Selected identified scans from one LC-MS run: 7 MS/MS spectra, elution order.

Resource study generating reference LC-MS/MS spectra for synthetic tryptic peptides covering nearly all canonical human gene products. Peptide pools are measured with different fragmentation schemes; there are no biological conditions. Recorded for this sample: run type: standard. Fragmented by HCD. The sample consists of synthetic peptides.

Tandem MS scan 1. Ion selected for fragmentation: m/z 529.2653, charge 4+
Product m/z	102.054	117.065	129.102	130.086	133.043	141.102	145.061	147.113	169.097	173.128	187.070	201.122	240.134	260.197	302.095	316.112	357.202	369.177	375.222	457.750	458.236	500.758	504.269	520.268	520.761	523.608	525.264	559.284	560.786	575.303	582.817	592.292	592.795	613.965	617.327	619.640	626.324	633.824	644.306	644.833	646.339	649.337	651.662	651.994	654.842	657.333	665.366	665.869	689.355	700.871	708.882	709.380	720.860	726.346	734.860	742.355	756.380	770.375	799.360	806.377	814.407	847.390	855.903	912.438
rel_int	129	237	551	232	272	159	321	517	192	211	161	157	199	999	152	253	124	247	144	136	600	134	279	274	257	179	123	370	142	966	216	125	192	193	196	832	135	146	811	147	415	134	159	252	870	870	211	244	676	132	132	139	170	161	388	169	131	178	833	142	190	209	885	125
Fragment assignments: [(102.05, "E immonium"), (117.07, "a2"), (129.10, "y1-H2O"), (130.09, "y1-NH3"), (133.04, "C(cam) immonium"), (145.06, "b2"), (147.11, "y1"), (173.13, "SL-CO internal"), (201.12, "SL internal"), (240.13, "b3-H2O"), (260.20, "y2"), (316.11, "AED internal"), (375.22, "y3"), (504.27, "y4"), (575.30, "y5"), (619.64, "y17(3+)"), (646.34, "y6"), (654.84, "b13(2+)"), (657.33, "y18(3+)"), (726.35, "b8-NH3"), (734.86, "b14(2+)"), (770.38, "b15(2+)"), (806.38, "y7")]
Potential peptides: {"GSLNASGRRTPPNC[Carbamidomethyl]AAEDIK": "99%"}

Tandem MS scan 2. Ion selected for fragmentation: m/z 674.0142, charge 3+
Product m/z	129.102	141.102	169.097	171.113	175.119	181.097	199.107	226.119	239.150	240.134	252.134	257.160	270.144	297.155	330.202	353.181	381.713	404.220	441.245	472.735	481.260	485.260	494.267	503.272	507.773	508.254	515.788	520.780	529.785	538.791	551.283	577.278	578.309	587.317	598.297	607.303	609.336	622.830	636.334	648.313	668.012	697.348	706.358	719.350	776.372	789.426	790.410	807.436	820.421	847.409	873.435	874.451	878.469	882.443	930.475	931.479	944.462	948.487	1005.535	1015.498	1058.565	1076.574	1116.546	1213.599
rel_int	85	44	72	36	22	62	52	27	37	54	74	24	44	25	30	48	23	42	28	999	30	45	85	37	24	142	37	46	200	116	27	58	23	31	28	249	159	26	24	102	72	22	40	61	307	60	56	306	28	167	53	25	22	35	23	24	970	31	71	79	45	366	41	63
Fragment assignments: [(169.10, "b3-NH3(2+)"), (171.11, "PT-CO internal"), (175.12, "y1"), (181.10, "PT-H2O internal"), (199.11, "PT internal"), (226.12, "QP internal"), (239.15, "b2-H2O"), (240.13, "b2-NH3"), (252.13, "APT-H2O internal"), (257.16, "b2"), (270.14, "APT internal"), (297.16, "APAG internal"), (353.18, "PSPA internal"), (404.22, "b8(2+)"), (441.25, "b4"), (472.74, "y9(2+)"), (494.27, "b10-H2O(2+)"), (503.27, "b10(2+)"), (508.25, "y10(2+)"), (529.79, "b11-H2O(2+)"), (538.79, "b11(2+)"), (551.28, "PSPAPT internal"), (577.28, "y4"), (578.31, "b12-H2O(2+)"), (587.32, "b12(2+)"), (598.30, "y12-H2O(2+)"), (607.30, "y12(2+)"), (609.34, "b6"), (622.83, "b13(2+)"), (648.31, "y5"), (668.01, "precursor-H2O(3+)"), (697.35, "y14-H2O(2+)"), (706.36, "y14(2+)"), (719.35, "y6"), (776.37, "y7"), (789.43, "b8-H2O"), (807.44, "b8"), (847.41, "y8"), (873.44, "y18-H2O(2+)"), (882.44, "y18(2+)"), (944.46, "y9"), (1005.54, "b10"), (1015.50, "y10"), (1058.57, "b11-H2O"), (1076.57, "b11"), (1116.55, "y11"), (1213.60, "y12")]
Potential peptides: {"KQPSPAPTPTAPAGAAC[Carbamidomethyl]LER": "99%"}

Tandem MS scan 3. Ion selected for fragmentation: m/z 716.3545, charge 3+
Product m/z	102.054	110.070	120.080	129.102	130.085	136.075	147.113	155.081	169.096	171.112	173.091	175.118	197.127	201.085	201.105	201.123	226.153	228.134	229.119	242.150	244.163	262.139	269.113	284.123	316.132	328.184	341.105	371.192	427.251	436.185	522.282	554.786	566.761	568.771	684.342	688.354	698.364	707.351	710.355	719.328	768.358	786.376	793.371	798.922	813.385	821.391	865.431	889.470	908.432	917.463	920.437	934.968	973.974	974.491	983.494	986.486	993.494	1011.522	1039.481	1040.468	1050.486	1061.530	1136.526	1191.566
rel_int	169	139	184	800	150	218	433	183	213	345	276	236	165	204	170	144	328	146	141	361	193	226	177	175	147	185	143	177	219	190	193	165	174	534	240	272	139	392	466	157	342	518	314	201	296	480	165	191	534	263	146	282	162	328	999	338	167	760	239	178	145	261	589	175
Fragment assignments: [(102.05, "a1"), (120.08, "F immonium"), (129.10, "y1-H2O"), (130.09, "y1-NH3"), (147.11, "y1"), (169.10, "AP internal"), (173.09, "a2"), (201.09, "b2"), (201.12, "LD-CO internal"), (226.15, "PK internal"), (229.12, "LD internal"), (262.14, "y2"), (316.13, "PMS internal"), (522.28, "y4"), (554.79, "b11(2+)"), (568.77, "y10(2+)"), (710.36, "precursor-H2O(3+)"), (768.36, "b8-H2O"), (786.38, "b8"), (813.39, "b16(2+)"), (821.39, "y7"), (865.43, "b9-H2O"), (908.43, "y8"), (973.97, "y18(2+)"), (993.49, "b10-H2O"), (1011.52, "b10"), (1039.48, "y9"), (1136.53, "y10")]
Potential peptides: {"EAEAARSAPKPMSPSDFLDK": "90%"}

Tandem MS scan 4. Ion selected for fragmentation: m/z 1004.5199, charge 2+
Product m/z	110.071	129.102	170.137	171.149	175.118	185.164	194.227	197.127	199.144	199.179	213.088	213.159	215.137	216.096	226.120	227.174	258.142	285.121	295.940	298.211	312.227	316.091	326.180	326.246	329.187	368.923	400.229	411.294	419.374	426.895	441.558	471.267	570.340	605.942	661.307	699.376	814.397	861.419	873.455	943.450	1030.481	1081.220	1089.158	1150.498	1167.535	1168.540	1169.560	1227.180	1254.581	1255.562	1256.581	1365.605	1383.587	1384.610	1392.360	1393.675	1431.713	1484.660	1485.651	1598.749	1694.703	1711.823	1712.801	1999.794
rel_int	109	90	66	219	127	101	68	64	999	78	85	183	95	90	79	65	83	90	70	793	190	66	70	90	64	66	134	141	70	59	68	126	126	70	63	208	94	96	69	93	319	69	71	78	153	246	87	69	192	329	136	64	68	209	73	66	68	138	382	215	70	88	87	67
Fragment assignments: [(110.07, "H immonium"), (171.15, "a2"), (175.12, "y1"), (185.16, "VL-CO internal"), (197.13, "LT-H2O internal"), (199.14, "b2"), (199.18, "LL-CO internal"), (213.16, "VL internal"), (215.14, "LT internal"), (226.12, "AGP internal"), (227.17, "LL internal"), (298.21, "b3"), (312.23, "VVL internal"), (326.18, "y3-NH3"), (400.23, "y4"), (411.29, "b4"), (471.27, "y5"), (570.34, "y6"), (699.38, "y7"), (814.40, "y8"), (943.45, "y9"), (1030.48, "y10"), (1150.50, "y11-NH3"), (1167.54, "y11"), (1254.58, "y12"), (1365.61, "y13-H2O"), (1484.66, "y14")]
Potential peptides: {"VVVLLTESHSEDEVAGPAR": "99%"}

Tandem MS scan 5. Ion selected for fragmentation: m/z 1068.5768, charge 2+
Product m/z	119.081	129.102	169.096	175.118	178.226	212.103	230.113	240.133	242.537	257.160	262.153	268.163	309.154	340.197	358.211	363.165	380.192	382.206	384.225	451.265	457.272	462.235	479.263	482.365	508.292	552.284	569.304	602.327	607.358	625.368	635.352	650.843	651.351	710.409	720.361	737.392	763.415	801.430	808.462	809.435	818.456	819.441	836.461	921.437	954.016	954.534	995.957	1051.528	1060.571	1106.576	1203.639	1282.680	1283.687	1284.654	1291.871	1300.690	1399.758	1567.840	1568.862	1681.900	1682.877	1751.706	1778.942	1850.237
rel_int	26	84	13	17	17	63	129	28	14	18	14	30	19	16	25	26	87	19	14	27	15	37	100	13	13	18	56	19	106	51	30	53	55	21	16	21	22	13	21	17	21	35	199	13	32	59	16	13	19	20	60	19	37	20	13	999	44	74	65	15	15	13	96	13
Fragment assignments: [(169.10, "PA internal"), (175.12, "y1"), (212.10, "b2-H2O"), (230.11, "b2"), (257.16, "QK internal"), (262.15, "y2"), (268.16, "PAV internal"), (309.15, "PNP internal"), (340.20, "b3-H2O"), (358.21, "b3"), (380.19, "PNPA internal"), (382.21, "NPAV internal"), (479.26, "PNPAV internal"), (552.28, "b5-NH3"), (569.30, "b5"), (602.33, "y11(2+)"), (635.35, "y5"), (650.84, "y12(2+)"), (720.36, "b7-NH3"), (737.39, "b7"), (808.46, "a8"), (818.46, "b8-H2O"), (819.44, "b8-NH3"), (836.46, "b8"), (954.02, "y18(2+)"), (1106.58, "y10"), (1203.64, "y11"), (1282.68, "y12-H2O"), (1283.69, "y12-NH3"), (1300.69, "y12"), (1399.76, "y13"), (1567.84, "y15"), (1681.90, "y16"), (1778.94, "y17")]
Potential peptides: {"TQKPNPAVPPPLSSSPLYSR": "99%"}

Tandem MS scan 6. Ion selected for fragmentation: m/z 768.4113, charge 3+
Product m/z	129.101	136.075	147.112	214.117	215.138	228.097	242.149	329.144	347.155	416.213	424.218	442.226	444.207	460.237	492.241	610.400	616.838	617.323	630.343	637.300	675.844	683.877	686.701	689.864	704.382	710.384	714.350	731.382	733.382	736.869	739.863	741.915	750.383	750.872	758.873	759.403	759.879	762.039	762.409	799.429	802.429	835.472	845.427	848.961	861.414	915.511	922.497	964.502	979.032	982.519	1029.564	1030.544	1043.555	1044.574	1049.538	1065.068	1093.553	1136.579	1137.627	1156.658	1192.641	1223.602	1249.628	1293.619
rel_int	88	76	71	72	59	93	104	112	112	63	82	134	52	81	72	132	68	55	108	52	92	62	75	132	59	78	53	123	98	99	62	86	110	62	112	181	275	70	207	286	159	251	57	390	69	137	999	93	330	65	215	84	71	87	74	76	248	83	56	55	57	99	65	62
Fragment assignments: [(215.14, "TL internal"), (228.10, "b3-H2O"), (329.14, "b4-H2O"), (347.16, "b4"), (442.23, "b5-H2O"), (460.24, "b5"), (610.40, "y5"), (741.92, "y12(2+)"), (762.41, "precursor-H2O(3+)"), (799.43, "y13(2+)"), (848.96, "y14(2+)"), (922.50, "y15(2+)"), (979.03, "y16(2+)"), (1029.56, "y17(2+)"), (1065.07, "b19(2+)")]
Potential peptides: {"SSATLFVDC[Carbamidomethyl]NRIESLPIKPR": "90%"}

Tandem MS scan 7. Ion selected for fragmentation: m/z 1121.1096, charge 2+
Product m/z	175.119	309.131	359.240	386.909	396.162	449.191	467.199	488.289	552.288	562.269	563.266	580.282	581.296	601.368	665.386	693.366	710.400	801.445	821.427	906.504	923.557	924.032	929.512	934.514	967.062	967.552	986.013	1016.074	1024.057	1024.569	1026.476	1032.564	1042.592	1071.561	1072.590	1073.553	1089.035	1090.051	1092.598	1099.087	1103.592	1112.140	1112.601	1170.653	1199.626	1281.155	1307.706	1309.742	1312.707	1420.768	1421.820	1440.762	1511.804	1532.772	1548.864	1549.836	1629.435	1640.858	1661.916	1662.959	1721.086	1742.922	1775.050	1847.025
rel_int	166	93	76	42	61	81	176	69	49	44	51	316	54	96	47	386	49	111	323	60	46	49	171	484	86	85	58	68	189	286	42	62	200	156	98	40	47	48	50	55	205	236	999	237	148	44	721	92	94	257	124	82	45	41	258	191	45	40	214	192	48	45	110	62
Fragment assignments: [(175.12, "y1"), (309.13, "b3"), (359.24, "y3"), (396.16, "b4"), (449.19, "b5-H2O"), (467.20, "b5"), (488.29, "y4"), (552.29, "a6"), (562.27, "b6-H2O"), (563.27, "b6-NH3"), (580.28, "b6"), (601.37, "y5"), (693.37, "b7"), (801.45, "y7"), (821.43, "b8"), (929.51, "y8"), (934.51, "b9"), (967.06, "y17(2+)"), (1024.06, "y18(2+)"), (1024.57, "y9-H2O"), (1042.59, "y9"), (1071.56, "b10"), (1092.60, "y19(2+)"), (1112.60, "precursor-NH3(2+)"), (1170.65, "y10"), (1199.63, "b11"), (1307.71, "y11"), (1312.71, "b12"), (1420.77, "y12"), (1440.76, "b13"), (1511.80, "b14"), (1548.86, "y13"), (1640.86, "b15"), (1661.92, "y14"), (1775.05, "y15")]
Potential peptides: {"GHNSALLQIHQLQAELEALR": "99%"}